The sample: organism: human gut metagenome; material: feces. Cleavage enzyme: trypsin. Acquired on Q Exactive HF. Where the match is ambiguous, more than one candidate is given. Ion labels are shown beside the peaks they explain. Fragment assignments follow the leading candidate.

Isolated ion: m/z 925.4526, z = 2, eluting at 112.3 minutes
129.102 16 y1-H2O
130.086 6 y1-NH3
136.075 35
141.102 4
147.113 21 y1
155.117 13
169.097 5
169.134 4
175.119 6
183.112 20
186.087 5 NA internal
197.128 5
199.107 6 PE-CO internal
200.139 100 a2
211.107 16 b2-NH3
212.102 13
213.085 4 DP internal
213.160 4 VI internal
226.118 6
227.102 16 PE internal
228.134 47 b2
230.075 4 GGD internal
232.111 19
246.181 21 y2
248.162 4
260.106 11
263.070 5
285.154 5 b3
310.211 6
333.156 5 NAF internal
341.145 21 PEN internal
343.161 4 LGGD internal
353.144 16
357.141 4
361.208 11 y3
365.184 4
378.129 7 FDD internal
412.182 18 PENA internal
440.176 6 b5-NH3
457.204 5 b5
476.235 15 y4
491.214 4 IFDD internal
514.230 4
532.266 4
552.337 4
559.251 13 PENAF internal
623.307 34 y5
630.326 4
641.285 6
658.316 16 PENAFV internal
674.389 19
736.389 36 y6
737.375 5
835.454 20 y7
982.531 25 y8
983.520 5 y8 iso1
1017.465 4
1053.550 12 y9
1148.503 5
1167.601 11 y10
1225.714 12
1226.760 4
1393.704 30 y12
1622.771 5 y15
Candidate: NLGGDPENAFVIFDDVK, 0.99
Elemental formula: C83H124N20O28 | Theoretical neutral mass: 1848.8894 Da | Intensity explained: 70% | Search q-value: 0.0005 | Neutral mass: 1848.891 Da